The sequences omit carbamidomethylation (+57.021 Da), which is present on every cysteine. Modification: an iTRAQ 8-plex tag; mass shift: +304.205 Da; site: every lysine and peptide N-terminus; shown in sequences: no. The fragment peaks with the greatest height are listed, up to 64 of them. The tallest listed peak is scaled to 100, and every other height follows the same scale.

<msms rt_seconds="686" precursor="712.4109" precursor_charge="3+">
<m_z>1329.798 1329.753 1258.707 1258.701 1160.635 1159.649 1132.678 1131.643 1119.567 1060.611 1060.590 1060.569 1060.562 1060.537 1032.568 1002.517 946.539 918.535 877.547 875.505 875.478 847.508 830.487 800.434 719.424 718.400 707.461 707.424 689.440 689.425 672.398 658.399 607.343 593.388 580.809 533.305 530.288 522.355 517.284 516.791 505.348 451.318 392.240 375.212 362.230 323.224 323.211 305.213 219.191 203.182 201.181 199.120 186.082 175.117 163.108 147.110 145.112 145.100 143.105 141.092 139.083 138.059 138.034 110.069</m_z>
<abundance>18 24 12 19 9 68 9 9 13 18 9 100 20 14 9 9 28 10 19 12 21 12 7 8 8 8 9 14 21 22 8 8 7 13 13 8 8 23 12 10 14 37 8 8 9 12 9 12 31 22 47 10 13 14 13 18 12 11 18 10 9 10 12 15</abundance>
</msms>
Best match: RIN[Deamidated]GEANVVAVNAAK, 0.90; R[Deamidated]INGEANVVAVNAAK, 0.05
Too few site-determining ions to place the modification firmly.
Modified residues: deamidation on N3 | Matched intensity: 41% | Cleavages seen: 11 of 14 | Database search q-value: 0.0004 | Taxon: Arachis hypogaea | Precursor neutral mass: 2134.211 Da
Fragment ions (best match):
* 305.213 = cleaved tag
* 451.318 = y1
* 522.355 = y2
* 593.388 = y3
* 672.398 = b3-NH3
* 689.425 = b3
* 707.424 = y4
* 875.478 = b5
* 877.547 = y6
* 918.535 = a6
* 946.539 = b6
* 1032.568 = a7
* 1060.569 = b7
* 1131.643 = a8
* 1159.649 = b8
* 1258.707 = b9
* 1329.753 = b10

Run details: Species: Arachis hypogaea. Proteolysis was carried out with trypsin. Instrument of acquisition: TripleTOF 5600.